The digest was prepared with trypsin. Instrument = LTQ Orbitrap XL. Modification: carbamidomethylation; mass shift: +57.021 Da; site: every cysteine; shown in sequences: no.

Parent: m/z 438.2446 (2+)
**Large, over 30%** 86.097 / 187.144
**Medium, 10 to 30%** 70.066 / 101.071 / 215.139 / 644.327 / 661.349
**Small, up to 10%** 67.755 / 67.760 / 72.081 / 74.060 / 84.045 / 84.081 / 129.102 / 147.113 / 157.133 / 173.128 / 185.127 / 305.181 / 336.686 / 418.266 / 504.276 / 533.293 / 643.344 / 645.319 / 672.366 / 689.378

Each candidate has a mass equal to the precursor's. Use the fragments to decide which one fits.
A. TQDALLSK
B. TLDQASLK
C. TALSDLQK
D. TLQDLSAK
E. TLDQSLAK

D. Tally of matched b and y ions: 1 for A, 4 for B, 1 for C, 6 for D and 4 for E.

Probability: 99%
Peak annotations:
a1	74.060
imm Q-NH3	84.045
imm K-NH3	84.081
imm L/I	86.097
imm Q	101.071
y1-H2O	129.102
y1	147.113
a2	187.144
b2	215.139
y3	305.181
y4	418.266
y5	533.293
y6-H2O	643.344
y6-NH3	644.327
y6	661.349